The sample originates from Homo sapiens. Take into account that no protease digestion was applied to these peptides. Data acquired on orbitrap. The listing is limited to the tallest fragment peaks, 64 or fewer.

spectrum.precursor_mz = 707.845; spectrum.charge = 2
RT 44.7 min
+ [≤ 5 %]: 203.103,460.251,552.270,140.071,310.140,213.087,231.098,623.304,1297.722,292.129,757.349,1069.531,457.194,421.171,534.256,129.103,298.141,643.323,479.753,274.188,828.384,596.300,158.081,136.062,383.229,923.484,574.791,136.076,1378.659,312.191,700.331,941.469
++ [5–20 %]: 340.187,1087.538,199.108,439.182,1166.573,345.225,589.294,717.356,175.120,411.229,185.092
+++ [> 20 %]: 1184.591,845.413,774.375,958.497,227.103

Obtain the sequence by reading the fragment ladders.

Precursor (2+) at m/z 707.845: neutral mass 1413.675 Da.

With water plus a proton (19.018) as the starting point, the y ladder from the C-terminus reads:
y1 175.120: +156.102 = R
y2 274.188: +99.068 = V
y3 345.225: +71.037 = A
y4 460.251: +115.026 = D
y5 589.294: +129.043 = E
y6 717.356: +128.062 = Q
y7 774.375: +57.019 = G
y8 845.413: +71.038 = A
y9 958.497: +113.084 = L/I
y10 1087.538: +129.041 = E
y11 1184.591: +97.053 = P
MH+ minus the last y ion: 230.09 = possibly E + T, or M + V

The b ladder begins at 1.007 (a proton) and is read from the N-terminus:
b2 231.098: +230.091 = possibly E + T, or M + V
b4 457.194: +226.096 = possibly E + P

What the steps support is {230.091}PELAGQEDAVR; they leave the rest open. Read L as L or I.

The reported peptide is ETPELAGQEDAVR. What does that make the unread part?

230.091 Da is ET, whose residues add up to 230.090.
The whole peptide comes to 1413.674 Da, against 1413.675 measured.

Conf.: 99%
Fragment matches: 175.120: y1; 199.108: int TP; 203.103: a2; 213.087: b2-H2O; 227.103: int PE; 231.098: b2; 274.188: y2; 310.140: b3-H2O; 340.187: int PEL; 345.225: y3; 439.182: b4-H2O; 457.194: b4; 460.251: y4; 479.753: y9 2+; 552.270: b5-H2O; 589.294: y5; 623.304: b6-H2O; 643.323: y12 2+; 700.331: y6-NH3; 717.356: y6; 757.349: y7-NH3; 774.375: y7; 828.384: y8-NH3; 845.413: y8; 941.469: y9-NH3; 958.497: y9; 1069.531: y10-H2O; 1087.538: y10; 1166.573: y11-H2O; 1184.591: y11